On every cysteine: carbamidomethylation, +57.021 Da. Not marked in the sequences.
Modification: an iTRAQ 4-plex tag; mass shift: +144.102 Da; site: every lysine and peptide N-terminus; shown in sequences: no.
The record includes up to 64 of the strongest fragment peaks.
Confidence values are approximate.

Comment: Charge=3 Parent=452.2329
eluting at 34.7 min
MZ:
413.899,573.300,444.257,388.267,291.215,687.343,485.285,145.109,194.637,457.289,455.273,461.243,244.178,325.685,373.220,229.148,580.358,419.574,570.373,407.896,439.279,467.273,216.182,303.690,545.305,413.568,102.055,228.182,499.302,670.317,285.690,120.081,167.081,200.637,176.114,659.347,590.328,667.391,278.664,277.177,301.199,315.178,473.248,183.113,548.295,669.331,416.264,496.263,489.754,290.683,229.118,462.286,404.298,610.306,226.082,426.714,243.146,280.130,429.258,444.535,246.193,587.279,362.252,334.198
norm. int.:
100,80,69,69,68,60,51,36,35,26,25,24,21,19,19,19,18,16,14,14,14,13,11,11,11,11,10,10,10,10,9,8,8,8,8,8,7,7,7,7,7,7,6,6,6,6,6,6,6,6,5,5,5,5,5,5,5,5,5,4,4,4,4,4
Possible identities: {"VEAENIS(+79.97)PK": "99%"}
Theoretical neutral mass: 1353.6785 Da; Precursor error: -1.2 ppm; Matched intensity: 55%; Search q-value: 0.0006; Protein: Cordon-bleu protein-like 1 (COBLL1, Q53SF7); Order taken from the database: I6-S7
Ion assignments: {"102.055": "Imm-E", "145.109": "cleaved tag", "194.637": "y2^2", "216.182": "a1", "229.148": "y3-H3PO4^2", "244.178": "b1", "285.690": "y4-H3PO4^2", "291.215": "y1", "373.220": "b2", "388.267": "y2", "416.264": "a3", "419.574": "precursor-H3PO4^3", "444.257": "b3", "457.289": "y3-H3PO4", "545.305": "a4", "570.373": "y4-H3PO4", "573.300": "b4", "659.347": "a5", "669.331": "b5-H2O", "670.317": "b5-NH3", "687.343": "b5"}

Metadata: The sample was taken from Homo sapiens. Conditions of this sample: strain: HCT116; material: cells; extract: IMAC phosphopeptide enrichment; itraq mix: metastatic clone (116, 117) and non-metastatic parent clone (114, 115). Digestion of the proteins employed trypsin. Acquired on LTQ Orbitrap Velos.